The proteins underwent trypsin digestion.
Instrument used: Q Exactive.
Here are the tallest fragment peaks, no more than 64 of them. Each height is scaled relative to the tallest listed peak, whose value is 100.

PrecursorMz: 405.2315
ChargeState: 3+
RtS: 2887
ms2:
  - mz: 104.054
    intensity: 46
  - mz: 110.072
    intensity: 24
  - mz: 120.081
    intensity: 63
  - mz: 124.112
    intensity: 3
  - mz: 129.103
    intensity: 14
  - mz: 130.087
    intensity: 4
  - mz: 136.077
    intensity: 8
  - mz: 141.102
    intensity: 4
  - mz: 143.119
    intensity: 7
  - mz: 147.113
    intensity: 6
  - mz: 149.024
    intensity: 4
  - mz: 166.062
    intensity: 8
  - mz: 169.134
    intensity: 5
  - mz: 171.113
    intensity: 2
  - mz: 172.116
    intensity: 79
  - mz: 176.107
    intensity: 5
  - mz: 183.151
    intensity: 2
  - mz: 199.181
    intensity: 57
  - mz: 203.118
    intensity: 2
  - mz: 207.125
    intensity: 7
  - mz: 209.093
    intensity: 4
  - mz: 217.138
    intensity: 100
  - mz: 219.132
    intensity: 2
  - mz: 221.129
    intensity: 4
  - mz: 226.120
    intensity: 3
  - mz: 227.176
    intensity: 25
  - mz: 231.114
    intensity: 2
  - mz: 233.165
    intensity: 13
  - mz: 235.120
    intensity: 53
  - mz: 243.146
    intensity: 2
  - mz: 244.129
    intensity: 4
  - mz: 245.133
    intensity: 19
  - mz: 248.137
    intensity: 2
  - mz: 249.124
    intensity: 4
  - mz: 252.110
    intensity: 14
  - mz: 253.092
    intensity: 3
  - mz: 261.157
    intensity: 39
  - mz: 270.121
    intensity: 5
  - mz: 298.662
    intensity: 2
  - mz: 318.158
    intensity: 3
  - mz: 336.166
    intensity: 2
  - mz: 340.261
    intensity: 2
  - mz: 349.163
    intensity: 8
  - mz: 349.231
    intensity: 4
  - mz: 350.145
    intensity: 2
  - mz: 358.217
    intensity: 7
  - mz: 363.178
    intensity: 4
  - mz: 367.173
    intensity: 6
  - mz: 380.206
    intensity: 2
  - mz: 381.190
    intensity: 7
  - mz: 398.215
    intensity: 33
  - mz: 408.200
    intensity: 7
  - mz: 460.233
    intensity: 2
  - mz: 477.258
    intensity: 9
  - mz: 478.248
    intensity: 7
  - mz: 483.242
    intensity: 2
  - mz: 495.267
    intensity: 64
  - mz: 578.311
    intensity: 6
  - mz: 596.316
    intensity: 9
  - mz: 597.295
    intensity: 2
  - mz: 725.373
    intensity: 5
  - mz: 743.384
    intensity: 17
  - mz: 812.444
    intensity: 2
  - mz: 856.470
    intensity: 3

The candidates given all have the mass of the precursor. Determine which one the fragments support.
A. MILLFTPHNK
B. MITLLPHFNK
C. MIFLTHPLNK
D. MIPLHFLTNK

Option A, MILLFTPHNK.

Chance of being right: 99%
Labelled peaks: 104.054 = Imm-M | 110.072 = Imm-H | 120.081 = Imm-F | 129.103 = y1-H2O | 130.087 = y1-NH3 | 147.113 = y1 | 199.181 = IL-CO internal | 207.125 = PH-CO internal | 217.138 = a2 | 221.129 = FT-CO internal | 227.176 = IL internal | 231.114 = FT-H2O internal | 235.120 = PH internal | 243.146 = y2-H2O | 244.129 = y2-NH3 | 245.133 = b2 | 248.137 = y4²⁺ | 249.124 = FT internal | 252.110 = HN internal | 261.157 = y2 | 298.662 = y5²⁺ | 318.158 = TPH-H2O internal | 336.166 = TPH internal | 340.261 = ILL internal | 349.163 = PHN internal | 358.217 = b3 | 380.206 = y3-H2O | 381.190 = y3-NH3 | 398.215 = y3 | 477.258 = y4-H2O | 478.248 = y4-NH3 | 495.267 = y4 | 578.311 = y5-H2O | 596.316 = y5 | 725.373 = y6-H2O | 743.384 = y6 | 856.470 = y7